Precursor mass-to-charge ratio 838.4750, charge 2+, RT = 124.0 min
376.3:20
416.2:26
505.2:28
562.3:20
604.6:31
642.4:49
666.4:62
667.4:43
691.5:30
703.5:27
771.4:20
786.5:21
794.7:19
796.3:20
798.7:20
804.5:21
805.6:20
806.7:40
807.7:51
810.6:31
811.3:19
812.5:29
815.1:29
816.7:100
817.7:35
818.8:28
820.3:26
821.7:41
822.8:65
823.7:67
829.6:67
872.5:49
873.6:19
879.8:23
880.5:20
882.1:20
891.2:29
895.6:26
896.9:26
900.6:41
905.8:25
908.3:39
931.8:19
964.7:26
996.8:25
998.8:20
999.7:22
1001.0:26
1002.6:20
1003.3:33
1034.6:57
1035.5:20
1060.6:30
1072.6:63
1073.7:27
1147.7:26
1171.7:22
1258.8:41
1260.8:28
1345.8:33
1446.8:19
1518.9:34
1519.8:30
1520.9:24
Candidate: [TMT6plex]-TSSVSITEIISPGR
Confidence: 0.99
Modifications: a TMT 6/10/11-plex tag on the N-terminus
Molecular formula: C69[13C]4H127N18[15N]O25
Precursor mass error: -0.0 ppm
Explained intensity: 33%
Cleavages seen: 10 of 13
Protein match: Protein mono-ADP-ribosyltransferase PARP9 (PARP9, Q8IXQ6)
Order not fixed by the main ion series: S11-R14
Marked peaks:
829.6  parent-H2O++
1072.6  y10
1034.6  b8
872.5  y8
642.4  y6
1258.8  y12
1345.8  y13
604.6  b4
691.5  b5
505.2  b3
1260.8  b10
1073.7  y10 M+1
1147.7  b9
416.2  y4
1171.7  y11
804.5  b6
786.5  b6-H2O
771.4  y7
1035.5  b8 M+1
873.6  y8 M+1

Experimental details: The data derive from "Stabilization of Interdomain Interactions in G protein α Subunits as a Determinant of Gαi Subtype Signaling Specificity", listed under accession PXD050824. Sample source (organism): Homo sapiens. Proteins were proteolysed with trypsin. How were the spectra acquired? On Orbitrap Fusion, using CID. Fragment m/z values are accurate only to about 0.5.